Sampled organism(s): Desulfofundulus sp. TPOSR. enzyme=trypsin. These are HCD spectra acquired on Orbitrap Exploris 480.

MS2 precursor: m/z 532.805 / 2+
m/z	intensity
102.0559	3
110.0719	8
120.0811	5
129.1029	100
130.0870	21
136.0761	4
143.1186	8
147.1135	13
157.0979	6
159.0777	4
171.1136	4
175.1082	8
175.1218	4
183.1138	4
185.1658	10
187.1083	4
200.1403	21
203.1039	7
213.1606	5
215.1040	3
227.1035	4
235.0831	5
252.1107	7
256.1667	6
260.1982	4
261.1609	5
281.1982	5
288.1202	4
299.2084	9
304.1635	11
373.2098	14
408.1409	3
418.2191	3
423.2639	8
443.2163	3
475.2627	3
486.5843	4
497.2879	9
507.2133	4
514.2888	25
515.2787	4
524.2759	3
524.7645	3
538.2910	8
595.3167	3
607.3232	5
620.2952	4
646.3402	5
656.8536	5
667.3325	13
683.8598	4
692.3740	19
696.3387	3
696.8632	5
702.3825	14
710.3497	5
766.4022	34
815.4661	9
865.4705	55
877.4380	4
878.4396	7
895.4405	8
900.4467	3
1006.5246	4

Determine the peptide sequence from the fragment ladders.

The neutral mass is 1063.595 Da for the 2+ precursor at m/z 532.805.

For the y series, read from the C-terminus and start from water plus a proton (19.018):
y1 147.1135: +128.0957 = K
y2 260.1982: +113.0847 = L/I
y3 423.2639: +163.0657 = Y
y4 538.2910: +115.0271 = D
y5 667.3325: +129.0415 = E
y6 766.4022: +99.0697 = V
y7 865.4705: +99.0683 = V
From the end of the y ladder to the whole peptide (MH+): 199.13 = maybe A + K; order not shown

Here is the b series, read from the N-terminus and starting from a proton (1.007):
b2 200.1403: +199.1330 = maybe A + K; order not shown
b3 299.2084: +99.0681 = V

That gives [199.1330 Da]VVEDYLK; these steps do not settle the rest. Any L could be I.

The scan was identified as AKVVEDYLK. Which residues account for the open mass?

Gap 199.1330 -> AK (199.132)
Its calculated mass is 1063.591 Da, and the precursor gives 1063.595.

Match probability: 0.99
Labelled peaks: 102.06 is immonium E; 129.10 is y1-18; 130.09 is y1-17; 136.08 is immonium Y; 147.11 is y1; 183.11 is b2-17; 200.14 is b2; 260.20 is y2; 281.20 is b3-18; 299.21 is b3; 408.14 is int(EDY); 423.26 is y3; 443.22 is int(VVED); 497.29 is y8^2; 507.21 is int(VEDY); 538.29 is y4; 667.33 is y5; 766.40 is y6; 865.47 is y7